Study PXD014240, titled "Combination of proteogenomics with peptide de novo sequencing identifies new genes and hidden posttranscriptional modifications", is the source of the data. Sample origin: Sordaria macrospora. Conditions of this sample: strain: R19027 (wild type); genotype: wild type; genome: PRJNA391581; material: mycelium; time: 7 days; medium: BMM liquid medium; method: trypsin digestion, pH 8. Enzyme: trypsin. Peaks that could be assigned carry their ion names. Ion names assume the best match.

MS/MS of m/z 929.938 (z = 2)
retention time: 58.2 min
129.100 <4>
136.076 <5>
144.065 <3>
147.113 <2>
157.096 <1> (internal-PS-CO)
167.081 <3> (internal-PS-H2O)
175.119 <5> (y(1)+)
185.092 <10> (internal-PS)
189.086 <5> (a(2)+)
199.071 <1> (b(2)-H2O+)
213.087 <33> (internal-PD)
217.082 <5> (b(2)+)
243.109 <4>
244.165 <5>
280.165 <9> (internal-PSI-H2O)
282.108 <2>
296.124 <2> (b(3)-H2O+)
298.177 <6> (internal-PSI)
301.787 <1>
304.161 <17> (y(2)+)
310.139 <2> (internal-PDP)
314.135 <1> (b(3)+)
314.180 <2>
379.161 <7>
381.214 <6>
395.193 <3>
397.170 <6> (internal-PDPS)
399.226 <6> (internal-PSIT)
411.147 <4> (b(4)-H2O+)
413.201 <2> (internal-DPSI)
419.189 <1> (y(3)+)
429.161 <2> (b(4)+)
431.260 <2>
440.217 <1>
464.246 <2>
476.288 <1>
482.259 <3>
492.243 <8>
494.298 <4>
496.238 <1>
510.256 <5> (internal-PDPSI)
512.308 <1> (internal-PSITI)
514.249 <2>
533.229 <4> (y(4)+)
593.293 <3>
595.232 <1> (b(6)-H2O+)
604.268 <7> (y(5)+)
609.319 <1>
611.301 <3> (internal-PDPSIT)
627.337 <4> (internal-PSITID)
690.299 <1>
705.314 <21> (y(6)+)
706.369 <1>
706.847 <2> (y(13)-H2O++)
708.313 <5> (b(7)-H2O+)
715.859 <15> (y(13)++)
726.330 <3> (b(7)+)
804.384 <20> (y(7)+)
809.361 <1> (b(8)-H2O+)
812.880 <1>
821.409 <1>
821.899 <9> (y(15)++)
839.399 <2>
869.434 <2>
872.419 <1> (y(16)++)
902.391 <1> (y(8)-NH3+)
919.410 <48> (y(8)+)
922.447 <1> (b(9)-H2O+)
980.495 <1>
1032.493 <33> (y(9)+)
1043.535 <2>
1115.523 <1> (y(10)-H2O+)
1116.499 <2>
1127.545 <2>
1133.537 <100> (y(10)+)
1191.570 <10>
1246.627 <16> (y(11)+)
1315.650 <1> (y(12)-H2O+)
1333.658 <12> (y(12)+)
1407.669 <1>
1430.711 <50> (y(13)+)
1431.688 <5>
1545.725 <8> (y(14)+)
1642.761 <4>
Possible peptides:
1) DTPDPSITIDVTANDER	99%
Theoretical neutral mass: 1857.8592 Da; Intensity explained: 82%; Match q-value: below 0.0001; Source protein: Adhesin domain-containing protein (SMACR_02321, A0A8S8ZZW6); Taxon: Sordaria macrospora; Precursor neutral mass: 1857.861 Da; Residues the ladder does not order: none